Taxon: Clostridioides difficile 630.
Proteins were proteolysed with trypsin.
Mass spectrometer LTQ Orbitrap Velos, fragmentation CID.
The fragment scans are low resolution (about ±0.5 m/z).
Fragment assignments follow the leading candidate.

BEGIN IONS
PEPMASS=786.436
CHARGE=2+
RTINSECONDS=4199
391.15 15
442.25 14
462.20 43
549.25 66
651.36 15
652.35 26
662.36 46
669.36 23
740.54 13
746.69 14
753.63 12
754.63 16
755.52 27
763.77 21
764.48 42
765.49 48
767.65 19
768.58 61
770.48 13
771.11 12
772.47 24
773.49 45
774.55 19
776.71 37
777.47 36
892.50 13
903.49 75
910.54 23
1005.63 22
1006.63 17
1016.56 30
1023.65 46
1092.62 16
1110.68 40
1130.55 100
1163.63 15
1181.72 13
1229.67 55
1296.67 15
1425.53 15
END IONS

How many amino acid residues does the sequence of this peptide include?
The peptide has 15 residues.

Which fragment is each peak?
m/z 391.15: y3
m/z 442.25: b5
m/z 462.20: y4
m/z 549.25: y5
m/z 651.36: b7-H2O
m/z 652.35: b7-NH3
m/z 662.36: y6
m/z 669.36: b7
m/z 764.48: b8-H2O
m/z 765.49: b8-NH3
m/z 772.47: y7-H2O
m/z 892.50: b9-H2O
m/z 903.49: y8
m/z 910.54: b9
m/z 1005.63: b10-H2O
m/z 1016.56: y9
m/z 1023.65: b10
m/z 1092.62: b11-H2O
m/z 1110.68: b11
m/z 1130.55: y10
m/z 1163.63: b12-H2O
m/z 1181.72: b12
m/z 1229.67: y11
m/z 1296.67: b13

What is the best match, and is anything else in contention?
{"GTAIVNLLQLSADEK": "99%"}

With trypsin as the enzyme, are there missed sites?
No missed cleavages.

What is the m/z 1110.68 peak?
It is b11 at m/z 1110.68: the first 11 residues (GTAIVNLLQLS), charge 1+.

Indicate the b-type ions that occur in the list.
b5, b7, b9, b10, b11, b12 and b13.